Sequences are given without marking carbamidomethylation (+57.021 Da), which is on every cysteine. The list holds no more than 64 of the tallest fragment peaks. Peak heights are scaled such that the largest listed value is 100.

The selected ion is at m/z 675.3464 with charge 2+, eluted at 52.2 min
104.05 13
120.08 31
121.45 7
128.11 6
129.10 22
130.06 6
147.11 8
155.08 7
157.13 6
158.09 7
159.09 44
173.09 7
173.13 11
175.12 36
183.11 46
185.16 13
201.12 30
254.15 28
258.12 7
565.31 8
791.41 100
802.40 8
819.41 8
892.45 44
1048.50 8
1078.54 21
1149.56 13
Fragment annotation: 175.12: y(1), 565.31: y(5), 791.41: y(7), 892.45: y(8), 1078.54: y(9), 1149.56: y(10), 201.12: b(2), 158.09: y(1)-NH3, 183.11: b(2)-H2O, 254.15: b(3)-H2O, 173.13: a(2), 155.08: int. TA-H2O, 173.09: int. TA, 258.12: int. AW, 159.09: W immonium
Likeliest peptide: VTAWTPEYVAGR
Certainty: 99%
Error: +0.5 ppm | Share of listed intensity explained: 75% | Bonds covered: 6 of 11 | Precursor neutral mass: 1348.678 Da

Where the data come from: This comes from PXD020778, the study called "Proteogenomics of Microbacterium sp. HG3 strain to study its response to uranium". The biological source of the sample is Microbacterium sp. Sample details: strain: HG3. The protease used was trypsin. The data come from Q Exactive HF.